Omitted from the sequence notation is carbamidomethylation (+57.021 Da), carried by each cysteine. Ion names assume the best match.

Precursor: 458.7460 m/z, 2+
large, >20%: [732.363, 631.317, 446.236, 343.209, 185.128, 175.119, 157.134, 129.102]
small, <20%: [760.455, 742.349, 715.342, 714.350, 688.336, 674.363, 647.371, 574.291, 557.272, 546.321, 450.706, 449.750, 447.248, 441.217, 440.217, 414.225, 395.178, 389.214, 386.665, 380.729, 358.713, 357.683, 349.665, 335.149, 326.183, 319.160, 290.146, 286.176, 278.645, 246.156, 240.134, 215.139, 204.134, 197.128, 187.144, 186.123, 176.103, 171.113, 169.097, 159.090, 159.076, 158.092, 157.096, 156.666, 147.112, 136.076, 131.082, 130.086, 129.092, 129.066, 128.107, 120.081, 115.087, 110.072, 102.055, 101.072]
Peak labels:
- y1+, 175.119
- y2+, 290.146
- y3+, 389.214
- y4+, 446.236
- y5+, 574.291
- y6+, 631.317
- y7+, 732.363
- b2+, 185.128
- b3+, 286.176
- y1-NH3+, 158.092
- y5-NH3+, 557.272
- y5-H2O++, 278.645
- y7-H2O+, 714.350
- y7-NH3+, 715.342
- y7-H2O++, 357.683
- y8-H2O++, 414.225
- a2+, 157.134
- int GV-CO, 129.102
- int TG-CO, 131.082
- int GV, 157.096
- int TG, 159.076
- int IT-CO, 187.144
- int IT-H2O, 197.128
- int IT, 215.139
- imm(Q), 101.072
Assignment: AITGQGVDR
Confidence: firm
Competing matches: none in contention
PTMs: none
Elemental formula: C37H65N13O14
Matched intensity: 69%
Observed mass: 915.477 Da
Residues whose order the peaks leave open: A1-I2

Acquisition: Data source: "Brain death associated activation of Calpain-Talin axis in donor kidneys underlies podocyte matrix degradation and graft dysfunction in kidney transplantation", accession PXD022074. This one is from Homo sapiens. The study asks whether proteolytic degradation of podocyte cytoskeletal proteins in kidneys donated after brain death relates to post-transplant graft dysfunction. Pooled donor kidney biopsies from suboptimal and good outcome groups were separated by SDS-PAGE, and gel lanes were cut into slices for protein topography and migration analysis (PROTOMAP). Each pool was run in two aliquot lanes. Experimental condition: run type: fraction series; material: kidney cortex biopsy, pooled; fraction: gel slice 16. Peptides were generated by digestion with trypsin. Acquisition instrument: Q Exactive HF.